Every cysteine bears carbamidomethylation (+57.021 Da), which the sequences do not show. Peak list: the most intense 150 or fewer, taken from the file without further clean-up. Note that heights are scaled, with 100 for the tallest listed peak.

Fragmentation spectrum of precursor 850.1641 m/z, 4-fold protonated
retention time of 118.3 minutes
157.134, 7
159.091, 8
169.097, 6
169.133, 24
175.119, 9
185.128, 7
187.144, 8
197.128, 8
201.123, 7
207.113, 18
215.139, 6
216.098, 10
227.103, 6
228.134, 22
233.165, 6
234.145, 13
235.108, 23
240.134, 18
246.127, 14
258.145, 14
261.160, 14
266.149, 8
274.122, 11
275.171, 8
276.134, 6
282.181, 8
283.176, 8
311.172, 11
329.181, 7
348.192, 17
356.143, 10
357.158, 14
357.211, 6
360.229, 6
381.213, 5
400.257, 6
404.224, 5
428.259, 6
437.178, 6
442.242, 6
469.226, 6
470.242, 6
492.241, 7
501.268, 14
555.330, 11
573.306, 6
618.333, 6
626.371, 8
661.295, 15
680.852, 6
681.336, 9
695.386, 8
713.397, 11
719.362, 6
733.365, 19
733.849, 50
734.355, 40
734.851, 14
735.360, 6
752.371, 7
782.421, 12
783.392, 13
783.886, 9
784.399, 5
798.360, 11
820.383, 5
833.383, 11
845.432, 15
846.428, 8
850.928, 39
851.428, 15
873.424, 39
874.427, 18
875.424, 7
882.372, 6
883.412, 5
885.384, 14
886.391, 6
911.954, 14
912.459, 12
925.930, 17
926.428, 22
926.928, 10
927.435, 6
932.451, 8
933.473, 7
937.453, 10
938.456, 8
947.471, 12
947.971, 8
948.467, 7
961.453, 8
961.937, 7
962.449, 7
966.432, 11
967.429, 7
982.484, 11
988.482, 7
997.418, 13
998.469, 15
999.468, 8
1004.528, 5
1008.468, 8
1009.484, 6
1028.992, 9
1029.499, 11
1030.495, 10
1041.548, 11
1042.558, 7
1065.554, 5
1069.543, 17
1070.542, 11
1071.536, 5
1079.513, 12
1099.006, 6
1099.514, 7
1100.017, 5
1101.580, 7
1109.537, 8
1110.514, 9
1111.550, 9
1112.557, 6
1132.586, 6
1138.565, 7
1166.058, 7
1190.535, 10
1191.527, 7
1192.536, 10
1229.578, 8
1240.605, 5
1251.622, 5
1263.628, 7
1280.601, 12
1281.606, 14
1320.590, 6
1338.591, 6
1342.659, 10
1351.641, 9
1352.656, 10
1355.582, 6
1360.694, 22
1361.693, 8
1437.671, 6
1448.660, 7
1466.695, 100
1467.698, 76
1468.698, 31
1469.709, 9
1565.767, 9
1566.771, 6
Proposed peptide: GKLNCGVTTGLVGFAAPDSN(+0.98)GEWKGFDVALCR (0.25) or GKLNCGVTTGLVGFAAPDSNGEWKGFDVALCR with an M+1 precursor (0.20) or GKLN(+0.98)CGVTTGLVGFAAPDSNGEWKGFDVALCR (0.10)
Observed mass: 3396.627 Da
What each peak is, assuming the first: b29-H2O²⁺ = 1466.70 | y16²⁺ = 926.43 | y6 = 733.37 | y8 = 937.45 | y16²⁺ iso1 = 926.93 | y1 = 175.12 | y8 iso1 = 938.46 | immonium W = 159.09 | b3-NH3 = 282.18 | b10 = 988.48 | b11 = 1101.58 | y17²⁺ = 961.94 | b2-NH3 = 169.10 | b21²⁺ = 1009.48 | y5 = 618.33 | y12 = 1437.67 | y12²⁺ = 719.36 | y8²⁺ = 469.23 | y16²⁺ iso2 = 927.44 | y14²⁺ = 820.38 | y10 = 1251.62 | y9 = 1065.55

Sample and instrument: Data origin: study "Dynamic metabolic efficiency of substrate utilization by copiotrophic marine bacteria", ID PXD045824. Species in the dataset: Alteromonas macleodii and Ruegeria pomeroyi DSS-3. Experimental condition: strain: DSS-3; material: cells; medium: glucose + acetate. Digestion protease: trypsin. Which instrument? Orbitrap Fusion.